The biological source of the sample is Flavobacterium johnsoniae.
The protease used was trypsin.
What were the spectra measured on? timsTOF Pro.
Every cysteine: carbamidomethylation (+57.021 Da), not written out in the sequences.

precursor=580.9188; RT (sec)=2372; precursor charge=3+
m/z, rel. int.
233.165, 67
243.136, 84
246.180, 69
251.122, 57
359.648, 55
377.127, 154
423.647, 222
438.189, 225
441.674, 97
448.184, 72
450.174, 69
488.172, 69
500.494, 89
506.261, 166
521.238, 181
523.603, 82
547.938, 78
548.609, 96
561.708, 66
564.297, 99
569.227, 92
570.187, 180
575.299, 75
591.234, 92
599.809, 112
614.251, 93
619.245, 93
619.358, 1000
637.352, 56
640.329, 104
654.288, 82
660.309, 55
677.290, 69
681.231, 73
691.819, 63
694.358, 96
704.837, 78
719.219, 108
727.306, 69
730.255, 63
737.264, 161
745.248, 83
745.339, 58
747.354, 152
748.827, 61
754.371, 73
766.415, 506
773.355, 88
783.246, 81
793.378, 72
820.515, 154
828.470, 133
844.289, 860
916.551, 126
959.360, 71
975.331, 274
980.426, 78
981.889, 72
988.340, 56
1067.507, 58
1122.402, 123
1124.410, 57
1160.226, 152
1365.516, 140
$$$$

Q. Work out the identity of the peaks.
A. {"y2 +VK": 246.180, "y4 +EM": 506.261, "y5 +L": 619.358, "y6 +F": 766.415, "b3 +YHH": 438.189, "b4 +M": 569.227, "b6 +CD": 844.289, "b7 +M": 975.331, "b7^2": 488.172, "b8 +F": 1122.402, "b8^2": 561.708, "int LE": 243.136}

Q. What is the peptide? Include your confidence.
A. YHHMCDMFLEMVK
Est. probability: 0.99
Alternative assignments: none found